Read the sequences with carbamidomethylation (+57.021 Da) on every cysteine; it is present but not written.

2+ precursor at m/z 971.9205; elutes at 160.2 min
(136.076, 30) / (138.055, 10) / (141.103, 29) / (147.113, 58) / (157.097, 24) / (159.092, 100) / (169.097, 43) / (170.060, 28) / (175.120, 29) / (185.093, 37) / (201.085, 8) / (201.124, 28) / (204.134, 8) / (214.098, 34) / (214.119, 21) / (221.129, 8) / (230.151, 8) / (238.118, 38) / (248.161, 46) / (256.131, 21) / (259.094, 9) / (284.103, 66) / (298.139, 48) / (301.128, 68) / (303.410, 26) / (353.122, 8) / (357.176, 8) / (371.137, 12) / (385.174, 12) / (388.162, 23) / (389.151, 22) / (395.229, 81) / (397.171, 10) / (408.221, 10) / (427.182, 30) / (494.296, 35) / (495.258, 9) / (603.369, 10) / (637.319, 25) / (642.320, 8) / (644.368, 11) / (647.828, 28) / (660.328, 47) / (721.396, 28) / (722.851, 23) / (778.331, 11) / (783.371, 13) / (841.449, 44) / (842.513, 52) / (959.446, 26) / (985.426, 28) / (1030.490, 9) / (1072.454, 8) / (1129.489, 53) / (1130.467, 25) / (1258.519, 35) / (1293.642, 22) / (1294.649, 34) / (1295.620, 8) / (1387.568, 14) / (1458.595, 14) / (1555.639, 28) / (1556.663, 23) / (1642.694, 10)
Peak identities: 147.113 is y1+ +K, 248.161 is y2+ +T, 395.229 is y3+ +F, 494.296 is y4+ +V, 783.371 is y6+ +CE, 985.426 is y8+ +SD, 1072.454 is y9+ +S, 1129.489 is y10+ +G, 1258.519 is y11+ +E, 1387.568 is y12+ +E, 1458.595 is y13+ +A, 1555.639 is y14+ +P, 778.331 is y14++, 1642.694 is y15+ +S, 301.128 is b2+ +WN, 388.162 is b3+ +S, 230.151 is y2-H2O+, 284.103 is b2-NH3+, 371.137 is b3-NH3+, 141.103 is int. PA-CO, 157.097 is int. SP-CO, 169.097 is int. PA, 185.093 is int. SP, 201.085 is int. AE, 238.118 is int. SPA-H2O, 256.131 is int. SPA, 259.094 is int. EE, 298.139 is int. PAE, 385.174 is int. SPAE, 389.151 is int. CEV, 427.182 is int. PAEE, 159.092 is Imm-W
Ranked matches:
1) WNSPAEEGSSDCEVFTK	0.99
Modified residues: only the fixed ones; Elemental formula: C82H119N21O32S; Error: +11.0 ppm; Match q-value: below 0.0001; Source protein: Heat shock 70 kDa protein 4 (HSPA4, A0ABI7ZTF3); Position in protein: 424-440; Residues the ladder does not order: W1-N2, S10-D11, C12-E13

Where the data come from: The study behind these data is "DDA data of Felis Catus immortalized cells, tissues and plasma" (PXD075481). The sample is from Felis catus. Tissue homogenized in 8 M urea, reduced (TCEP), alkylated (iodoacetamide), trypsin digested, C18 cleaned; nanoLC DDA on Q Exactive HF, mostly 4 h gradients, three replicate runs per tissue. Experimental condition: material: brain tissue; health: healthy. Proteolysis: trypsin. Note that the data were acquired on Q Exactive HF with HCD fragmentation.